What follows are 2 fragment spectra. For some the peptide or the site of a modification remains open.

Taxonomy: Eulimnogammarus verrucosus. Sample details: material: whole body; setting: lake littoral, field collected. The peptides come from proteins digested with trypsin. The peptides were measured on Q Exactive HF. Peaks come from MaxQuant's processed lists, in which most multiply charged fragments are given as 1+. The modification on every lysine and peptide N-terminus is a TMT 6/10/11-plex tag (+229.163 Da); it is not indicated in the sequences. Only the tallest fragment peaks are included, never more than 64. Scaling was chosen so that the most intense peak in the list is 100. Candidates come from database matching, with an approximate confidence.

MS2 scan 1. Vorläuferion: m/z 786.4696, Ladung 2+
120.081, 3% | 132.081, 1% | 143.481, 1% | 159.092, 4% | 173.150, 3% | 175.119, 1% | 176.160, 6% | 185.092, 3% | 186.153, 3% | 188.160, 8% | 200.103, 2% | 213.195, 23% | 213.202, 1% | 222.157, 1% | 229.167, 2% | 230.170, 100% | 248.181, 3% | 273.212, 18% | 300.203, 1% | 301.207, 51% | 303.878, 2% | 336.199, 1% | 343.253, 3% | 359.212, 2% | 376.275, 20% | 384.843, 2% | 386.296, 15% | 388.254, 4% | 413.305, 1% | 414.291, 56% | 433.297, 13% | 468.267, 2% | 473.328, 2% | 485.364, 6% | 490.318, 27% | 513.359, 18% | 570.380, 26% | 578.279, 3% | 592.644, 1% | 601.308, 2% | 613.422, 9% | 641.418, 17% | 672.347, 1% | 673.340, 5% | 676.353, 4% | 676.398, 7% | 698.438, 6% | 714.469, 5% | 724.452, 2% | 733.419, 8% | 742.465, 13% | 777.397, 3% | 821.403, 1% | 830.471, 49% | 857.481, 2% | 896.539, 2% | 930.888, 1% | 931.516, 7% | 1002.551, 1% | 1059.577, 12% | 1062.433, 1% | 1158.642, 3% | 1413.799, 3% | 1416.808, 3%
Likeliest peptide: ALVGATPGWGGK 0.90
Calculated mass: 1570.9237 Da; Bonds covered: 11 of 11
Peaks accounted for: 230.170: tag ion; 414.291: b2; 301.207: b1; 830.471: y6; 490.318: y3; 570.380: b4; 376.275: y1; 273.212: a1; 513.359: b3; 641.418: b5; 386.296: a2; 433.297: y2; 742.465: b6; 1059.577: y9; 613.422: a5; 733.419: y5; 931.516: y7; 676.398: y4; 485.364: a3; 714.469: a6; 159.092: W immonium; 1158.642: y10; 896.539: b8; 724.452: b6-18; 1002.551: y8

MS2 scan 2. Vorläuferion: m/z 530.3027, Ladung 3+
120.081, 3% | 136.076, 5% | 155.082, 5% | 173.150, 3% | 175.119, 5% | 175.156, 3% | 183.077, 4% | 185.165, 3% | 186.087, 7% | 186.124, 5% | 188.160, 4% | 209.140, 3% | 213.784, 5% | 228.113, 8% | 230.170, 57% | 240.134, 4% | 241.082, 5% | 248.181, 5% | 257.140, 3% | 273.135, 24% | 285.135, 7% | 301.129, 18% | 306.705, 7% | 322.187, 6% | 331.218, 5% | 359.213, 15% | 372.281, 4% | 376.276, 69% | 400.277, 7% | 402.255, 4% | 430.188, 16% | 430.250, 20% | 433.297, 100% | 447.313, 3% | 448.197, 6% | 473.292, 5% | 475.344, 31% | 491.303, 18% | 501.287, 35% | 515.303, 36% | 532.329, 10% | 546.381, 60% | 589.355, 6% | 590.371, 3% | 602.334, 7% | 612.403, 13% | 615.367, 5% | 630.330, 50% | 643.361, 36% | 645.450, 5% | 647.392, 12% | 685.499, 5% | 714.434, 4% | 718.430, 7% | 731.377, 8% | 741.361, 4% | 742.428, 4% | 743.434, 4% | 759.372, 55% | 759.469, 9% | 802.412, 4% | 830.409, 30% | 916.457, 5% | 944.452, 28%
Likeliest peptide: no confident match